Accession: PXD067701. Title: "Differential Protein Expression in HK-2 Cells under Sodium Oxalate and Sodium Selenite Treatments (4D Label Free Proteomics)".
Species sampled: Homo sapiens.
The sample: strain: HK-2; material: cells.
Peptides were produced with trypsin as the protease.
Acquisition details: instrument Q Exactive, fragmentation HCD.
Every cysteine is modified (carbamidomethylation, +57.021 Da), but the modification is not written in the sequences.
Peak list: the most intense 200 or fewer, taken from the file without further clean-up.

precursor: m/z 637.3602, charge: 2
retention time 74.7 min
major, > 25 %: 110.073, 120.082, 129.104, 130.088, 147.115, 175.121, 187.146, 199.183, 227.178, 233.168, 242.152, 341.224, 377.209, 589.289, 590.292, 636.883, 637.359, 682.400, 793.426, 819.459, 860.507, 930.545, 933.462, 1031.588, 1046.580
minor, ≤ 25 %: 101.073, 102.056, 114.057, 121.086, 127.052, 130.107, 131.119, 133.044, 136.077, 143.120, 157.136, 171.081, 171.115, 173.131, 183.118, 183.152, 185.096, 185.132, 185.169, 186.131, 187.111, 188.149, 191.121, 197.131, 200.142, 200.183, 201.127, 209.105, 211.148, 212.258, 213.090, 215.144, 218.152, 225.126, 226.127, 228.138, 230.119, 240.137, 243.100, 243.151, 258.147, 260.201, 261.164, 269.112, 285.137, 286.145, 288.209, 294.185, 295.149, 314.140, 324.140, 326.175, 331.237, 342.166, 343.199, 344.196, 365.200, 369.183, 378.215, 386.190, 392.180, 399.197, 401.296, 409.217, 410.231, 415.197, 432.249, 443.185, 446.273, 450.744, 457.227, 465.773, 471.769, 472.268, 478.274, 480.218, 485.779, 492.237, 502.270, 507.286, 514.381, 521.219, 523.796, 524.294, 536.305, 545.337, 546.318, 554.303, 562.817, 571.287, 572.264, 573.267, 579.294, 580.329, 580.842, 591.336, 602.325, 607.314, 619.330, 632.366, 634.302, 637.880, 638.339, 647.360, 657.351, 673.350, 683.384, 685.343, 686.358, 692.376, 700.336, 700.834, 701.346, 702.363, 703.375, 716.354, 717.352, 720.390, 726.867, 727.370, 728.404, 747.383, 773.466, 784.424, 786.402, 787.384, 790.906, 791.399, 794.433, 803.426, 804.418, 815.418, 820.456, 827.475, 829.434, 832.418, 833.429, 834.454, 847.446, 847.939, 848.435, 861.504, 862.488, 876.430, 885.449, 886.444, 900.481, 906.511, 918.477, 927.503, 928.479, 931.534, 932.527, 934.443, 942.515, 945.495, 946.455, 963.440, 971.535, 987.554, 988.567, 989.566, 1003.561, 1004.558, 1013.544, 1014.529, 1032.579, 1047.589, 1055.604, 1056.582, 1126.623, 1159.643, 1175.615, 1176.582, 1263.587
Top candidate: NLDWLSVWIK [0.65]
Neutral mass: 1272.706 Da
Annotated peaks:
147.115  y1 +K
260.201  y2 +I
446.273  y3 +W
545.337  y4 +V
632.366  y5 +S
931.534  y7 +WL
1046.580  y8 +D
523.796  y8(2+)
1159.643  y9 +L
580.329  y9(2+)
228.138  b2 +NL
129.104  y1-H2O
130.088  y1-NH3
200.142  a2
130.107  y1-H2O 13C
524.294  y8(2+) 13C
1047.589  y8 13C